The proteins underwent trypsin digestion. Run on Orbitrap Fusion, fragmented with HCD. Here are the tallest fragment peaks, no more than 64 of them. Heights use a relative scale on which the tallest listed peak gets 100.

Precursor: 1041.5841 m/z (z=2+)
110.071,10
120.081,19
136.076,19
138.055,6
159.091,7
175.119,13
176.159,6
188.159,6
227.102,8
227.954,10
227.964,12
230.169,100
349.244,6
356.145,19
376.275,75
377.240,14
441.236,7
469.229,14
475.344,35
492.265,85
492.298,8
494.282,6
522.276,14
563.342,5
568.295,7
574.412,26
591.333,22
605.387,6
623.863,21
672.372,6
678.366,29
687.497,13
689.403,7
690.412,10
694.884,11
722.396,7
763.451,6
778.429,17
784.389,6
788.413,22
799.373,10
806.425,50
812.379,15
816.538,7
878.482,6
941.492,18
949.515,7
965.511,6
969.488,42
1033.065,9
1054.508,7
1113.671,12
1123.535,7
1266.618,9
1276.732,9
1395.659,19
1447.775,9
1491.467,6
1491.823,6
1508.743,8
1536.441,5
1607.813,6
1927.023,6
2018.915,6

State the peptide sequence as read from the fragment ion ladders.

The 2+ precursor ion, m/z 1041.5841, has neutral mass 2081.154 Da.

Beginning at water plus a proton (19.018), read the y ions from the C-terminus:
y1 376.275: +357.257 = K(+229.16)
y2 475.344: +99.069 = V
y3 574.412: +99.068 = V
y4 687.497: +113.085 = L/I
y5 816.538: +129.041 = E
y 1113.671: +297.133 = a gap that this step does not resolve
y 1276.732: +163.061 = Y
y 1491.823: +215.091 = a gap (could be N + T, or Q + S, in either order)
Spacing between the final y ion and MH+: 590.34 = a gap that this step does not resolve

b-ion series, N-terminus onward, starting at 1.007 (a proton):
b1 377.240: +376.233 = F with the terminal +229.16
b2 492.265: +115.025 = D
b3 591.333: +99.068 = V
b4 678.366: +87.033 = S
b5 806.425: +128.059 = Q
b6 969.488: +163.063 = Y
b 1266.618: +297.130 = a gap that this step does not resolve
b 1395.659: +129.041 = E
b 1508.743: +113.084 = L/I
b 1607.813: +99.070 = V
MH+ minus water minus the last b ion: 456.34 = a gap (could be K(+229.16) + V, in either order)

Combined: [+229.1629]-FDVSQY<297.130>ELVVK[+229.1629]. These steps give only the mass of each gap. L is written for L/I.

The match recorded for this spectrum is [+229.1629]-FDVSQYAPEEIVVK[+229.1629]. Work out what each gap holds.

297.130: APE, 297.132 by calculation
The peptide's calculated mass is 2081.145 Da.

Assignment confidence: confident, 99%
Peaks accounted for: [(376.275, "y1"), (475.344, "y2"), (574.412, "y3"), (687.497, "y4"), (816.538, "y5"), (1113.671, "y8"), (1276.732, "y9"), (1491.823, "y11"), (377.240, "b1"), (492.265, "b2"), (591.333, "b3"), (678.366, "b4"), (806.425, "b5"), (969.488, "b6"), (1266.618, "b9"), (1395.659, "b10"), (1508.743, "b11"), (1607.813, "b12"), (788.413, "b5-H2O"), (349.244, "a1"), (563.342, "a3"), (778.429, "a5"), (941.492, "a6"), (1033.065, "precursor-NH3^2+"), (227.102, "int(PE)"), (356.145, "int(PEE)"), (469.229, "int(PEEI)"), (568.295, "int(PEEIV)"), (120.081, "immonium F"), (136.076, "immonium Y"), (230.169, "cleaved tag")]